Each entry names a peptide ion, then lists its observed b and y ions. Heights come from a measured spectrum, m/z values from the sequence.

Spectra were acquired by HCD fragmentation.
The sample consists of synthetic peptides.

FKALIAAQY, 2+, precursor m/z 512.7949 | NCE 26
182.081 100 y1
276.171 21 b2
310.140 41 y2
322.710 6 b6^2
347.208 7 b3
358.229 21 b7^2
381.177 14 y3
422.258 16 b8^2
452.214 20 y4
460.292 24 b4
565.298 11 y5
573.376 59 b5
644.413 66 b6
715.450 78 b7
749.419 5 y7
843.509 85 b8
877.514 3 y8

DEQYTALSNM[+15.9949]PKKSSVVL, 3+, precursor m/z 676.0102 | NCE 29
132.102 14 y1
231.170 19 y2
245.077 77 b2
373.135 74 b3
536.199 13 b4
559.816 7 y10^2
603.332 36 y11^2
632.398 4 y6
659.874 51 y12^2
695.392 52 y13^2
745.916 100 y14^2
827.448 68 y15^2
857.545 12 y8
891.477 17 y16^2
1205.656 7 y11

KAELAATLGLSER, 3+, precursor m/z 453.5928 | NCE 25
175.119 2 y1
252.642 3 y4^2
281.153 1 y5^2
304.162 3 y2
337.695 5 y6^2
343.198 3 b7^2
388.219 1 y7^2
391.194 28 y3
428.250 2 b9^2
442.266 1 b4
504.278 17 y4
513.303 7 b5
561.299 100 y5
584.340 17 b6
674.383 13 y6
685.388 36 b7
775.431 3 y7
798.472 3 b8
855.493 8 b9